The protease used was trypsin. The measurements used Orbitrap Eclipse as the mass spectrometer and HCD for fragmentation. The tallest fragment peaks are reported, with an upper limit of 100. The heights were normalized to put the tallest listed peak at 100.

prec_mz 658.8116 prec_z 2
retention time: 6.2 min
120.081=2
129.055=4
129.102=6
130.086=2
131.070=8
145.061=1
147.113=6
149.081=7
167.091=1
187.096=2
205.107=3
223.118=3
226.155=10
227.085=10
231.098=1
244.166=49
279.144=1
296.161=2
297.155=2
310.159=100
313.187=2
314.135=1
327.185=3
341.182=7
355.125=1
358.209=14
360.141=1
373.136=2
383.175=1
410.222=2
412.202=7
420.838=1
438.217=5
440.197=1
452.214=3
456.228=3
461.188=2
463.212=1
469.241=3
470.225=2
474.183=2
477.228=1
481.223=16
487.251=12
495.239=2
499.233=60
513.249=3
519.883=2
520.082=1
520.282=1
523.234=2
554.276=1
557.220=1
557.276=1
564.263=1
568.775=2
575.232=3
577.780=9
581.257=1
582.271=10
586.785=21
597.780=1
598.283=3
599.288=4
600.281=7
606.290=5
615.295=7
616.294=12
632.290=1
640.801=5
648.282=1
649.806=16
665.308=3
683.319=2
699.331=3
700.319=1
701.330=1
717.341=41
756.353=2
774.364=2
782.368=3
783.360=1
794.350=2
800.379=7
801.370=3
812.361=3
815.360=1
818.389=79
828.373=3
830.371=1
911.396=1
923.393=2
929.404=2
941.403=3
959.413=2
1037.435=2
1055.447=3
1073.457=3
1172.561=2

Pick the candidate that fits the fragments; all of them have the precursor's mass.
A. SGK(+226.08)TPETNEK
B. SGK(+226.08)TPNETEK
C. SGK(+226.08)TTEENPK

The answer is C, SGK(+226.08)TTEENPK. The counts of b and y ions that match are 9 for A, 9 for B and 17 for C.

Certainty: 0.90
Peaks accounted for: [(147.11, "y1"), (244.17, "y2"), (358.21, "y3"), (487.25, "y4"), (616.29, "y5"), (717.34, "y6"), (818.39, "y7"), (1172.56, "y8"), (586.79, "y8^2+"), (615.30, "y9^2+"), (145.06, "b2"), (499.23, "b3"), (600.28, "b4"), (701.33, "b5"), (830.37, "b6"), (959.41, "b7"), (1073.46, "b8"), (129.10, "y1-H2O"), (130.09, "y1-NH3"), (226.16, "y2-H2O"), (341.18, "y3-NH3"), (469.24, "y4-H2O"), (470.23, "y4-NH3"), (598.28, "y5-H2O"), (699.33, "y6-H2O"), (700.32, "y6-NH3"), (800.38, "y7-H2O"), (801.37, "y7-NH3"), (577.78, "y8-H2O^2+"), (606.29, "y9-H2O^2+"), (481.22, "b3-H2O"), (582.27, "b4-H2O"), (683.32, "b5-H2O"), (812.36, "b6-H2O"), (941.40, "b7-H2O"), (1055.45, "b8-H2O"), (649.81, "prec-H2O^2+"), (231.10, "int TE"), (355.13, "int EEN-H2O"), (360.14, "int TEE"), (373.14, "int EEN"), (412.20, "int GK(+226.08)"), (438.22, "int K(+226.08)T-H2O"), (456.23, "int K(+226.08)T"), (461.19, "int TTEE"), (474.18, "int TEEN"), (495.24, "int GK(+226.08)T-H2O"), (513.25, "int GK(+226.08)T"), (557.28, "int K(+226.08)TT")]